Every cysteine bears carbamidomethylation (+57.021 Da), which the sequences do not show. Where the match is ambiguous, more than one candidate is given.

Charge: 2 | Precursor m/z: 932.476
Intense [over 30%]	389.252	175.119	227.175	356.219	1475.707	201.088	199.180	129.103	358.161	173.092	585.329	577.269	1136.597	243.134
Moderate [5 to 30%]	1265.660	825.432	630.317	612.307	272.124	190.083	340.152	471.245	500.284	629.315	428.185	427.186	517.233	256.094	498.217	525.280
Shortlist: {"VDIDREGPTYTIDTLR": 0.90}
Modifications: none | Formula: C80H130N22O29 | Calculated mass: 1862.9374 Da | Share of listed intensity explained: 31% | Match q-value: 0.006 | Measured neutral mass: 1862.937 Da
Peak annotations:
175.12 y1
389.25 y3
825.43 y14²⁺
1136.60 y10
1475.71 b13

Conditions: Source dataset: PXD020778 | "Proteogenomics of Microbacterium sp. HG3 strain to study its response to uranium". Sample organism: Microbacterium sp. Conditions of this sample: strain: HG3. The enzyme used for digestion was trypsin. Mass spectrometer used: Q Exactive HF.